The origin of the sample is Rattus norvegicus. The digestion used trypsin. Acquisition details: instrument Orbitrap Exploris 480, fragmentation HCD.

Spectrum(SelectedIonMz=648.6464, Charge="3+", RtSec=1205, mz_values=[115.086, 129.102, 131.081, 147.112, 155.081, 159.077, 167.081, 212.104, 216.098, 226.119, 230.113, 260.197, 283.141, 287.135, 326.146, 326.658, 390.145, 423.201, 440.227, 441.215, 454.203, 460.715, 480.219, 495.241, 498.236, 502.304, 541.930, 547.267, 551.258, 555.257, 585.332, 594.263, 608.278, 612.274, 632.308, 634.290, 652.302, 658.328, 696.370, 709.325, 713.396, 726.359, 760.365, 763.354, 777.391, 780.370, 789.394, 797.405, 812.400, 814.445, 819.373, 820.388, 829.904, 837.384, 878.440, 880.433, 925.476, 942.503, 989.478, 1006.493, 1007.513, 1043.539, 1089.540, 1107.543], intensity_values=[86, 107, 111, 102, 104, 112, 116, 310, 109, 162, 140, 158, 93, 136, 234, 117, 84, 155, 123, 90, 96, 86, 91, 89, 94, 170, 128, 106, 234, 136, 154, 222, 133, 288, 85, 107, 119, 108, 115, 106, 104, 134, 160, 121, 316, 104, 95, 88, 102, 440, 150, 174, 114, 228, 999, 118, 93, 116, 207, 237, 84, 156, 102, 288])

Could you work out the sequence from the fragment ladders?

With a charge of 3+, the precursor at m/z 648.6464 amounts to 1942.917 Da as a neutral molecule.

y series, read from the C-terminus, starting from water plus a proton (19.018):
y1 147.112: +128.094 = K
y2 260.197: +113.085 = L/I
y4 502.304: +242.107 = tentatively E + L/I, or N + Q, order unknown
y6 777.391: +275.087 = tentatively M(+15.99) + Q, order unknown
y7 878.440: +101.049 = T
y8 1006.493: +128.053 = Q
y9 1107.543: +101.050 = T
Intact peptide (MH+) less the final y ion: 836.38 = residues not identified by this step

Reading from the N-terminal end, the b series starts at a proton (1.007):
b2 159.077: +158.070 = tentatively A + S, or G + T, order unknown
b3 230.113: +71.036 = A
b4 287.135: +57.022 = G
b6 441.215: +154.080 = tentatively G + P, order unknown
b7 498.236: +57.021 = G
b8 555.257: +57.021 = G
b9 612.274: +57.017 = G
b10 709.325: +97.051 = P
b11 837.384: +128.059 = Q

Combined: [158.070]AG[154.080]GGGPQTQT[275.087][242.107]LK. These steps give only the mass of each gap. Each L may be isoleucine.

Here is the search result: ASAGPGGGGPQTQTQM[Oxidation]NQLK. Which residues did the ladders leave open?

158.070 Da is AS, whose residues add up to 158.069.
154.080 Da is PG, whose residues add up to 154.074.
275.087 Da is QM[Oxidation], whose residues add up to 275.094.
242.107 Da is NQ, whose residues add up to 242.102.
Whole peptide: calculated 1942.917 Da, measured 1942.917.

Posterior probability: 99%
Identified fragments:
147.11: y1
260.20: y2
502.30: y4
777.39: y6
878.44: y7
1006.49: y8
1107.54: y9
159.08: b2
230.11: b3
287.14: b4
441.22: b6
498.24: b7
555.26: b8
612.27: b9
709.33: b10
837.38: b11
129.10: y1-18
585.33: y5-64
632.31: y5-17
713.40: y6-64
760.37: y6-17
814.45: y7-64
942.50: y8-64
989.48: y8-17
495.24: y8-17^2
1089.54: y9-18
658.33: y11-17^2
820.39: y16-18^2
212.10: b3-18
423.20: b6-18
480.22: b7-18
594.26: b9-18
819.37: b11-18
131.08: a2
155.08: internal GP
216.10: internal SAG
226.12: internal PQ
283.14: internal GPQ
326.15: internal PGGGG
390.15: internal QM[Oxidation]N